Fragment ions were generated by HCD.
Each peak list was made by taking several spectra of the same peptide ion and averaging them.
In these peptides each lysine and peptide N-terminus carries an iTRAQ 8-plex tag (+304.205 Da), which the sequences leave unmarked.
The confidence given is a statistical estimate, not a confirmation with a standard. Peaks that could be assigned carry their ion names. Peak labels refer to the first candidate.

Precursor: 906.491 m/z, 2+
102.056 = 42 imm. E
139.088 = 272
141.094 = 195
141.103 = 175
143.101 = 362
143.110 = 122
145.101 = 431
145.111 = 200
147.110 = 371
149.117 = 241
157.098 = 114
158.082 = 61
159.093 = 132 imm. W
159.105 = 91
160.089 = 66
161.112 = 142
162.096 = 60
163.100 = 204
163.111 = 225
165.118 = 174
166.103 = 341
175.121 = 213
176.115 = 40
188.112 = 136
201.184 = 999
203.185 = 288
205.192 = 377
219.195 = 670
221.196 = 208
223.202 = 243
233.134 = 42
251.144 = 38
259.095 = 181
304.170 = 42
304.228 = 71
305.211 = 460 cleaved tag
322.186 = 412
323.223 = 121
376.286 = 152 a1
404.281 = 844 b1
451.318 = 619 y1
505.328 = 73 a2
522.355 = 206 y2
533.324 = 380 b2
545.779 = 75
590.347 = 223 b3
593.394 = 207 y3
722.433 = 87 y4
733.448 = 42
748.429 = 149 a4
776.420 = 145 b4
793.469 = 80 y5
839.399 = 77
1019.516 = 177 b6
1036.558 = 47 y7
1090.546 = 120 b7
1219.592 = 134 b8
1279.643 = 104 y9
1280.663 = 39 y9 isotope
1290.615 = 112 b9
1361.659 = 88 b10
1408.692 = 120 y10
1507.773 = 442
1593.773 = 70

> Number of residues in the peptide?
It has 11 residues.

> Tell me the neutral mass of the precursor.
Neutral mass: 1810.967 Da; formula: (m/z − 1.00728) × 2.

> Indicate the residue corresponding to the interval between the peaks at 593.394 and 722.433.
The step is 129.039; glutamate (E) has residue mass 129.043 and matches it.

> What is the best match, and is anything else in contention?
{"VEGWENAEAAK": "99%"}

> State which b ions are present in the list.
b1, b2, b3, b4, b6, b7, b8, b9 and b10.

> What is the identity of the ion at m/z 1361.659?
The peak at m/z 1361.659 is assigned to b10, which represents the first 10 residues (VEGWENAEAA), charge 1+.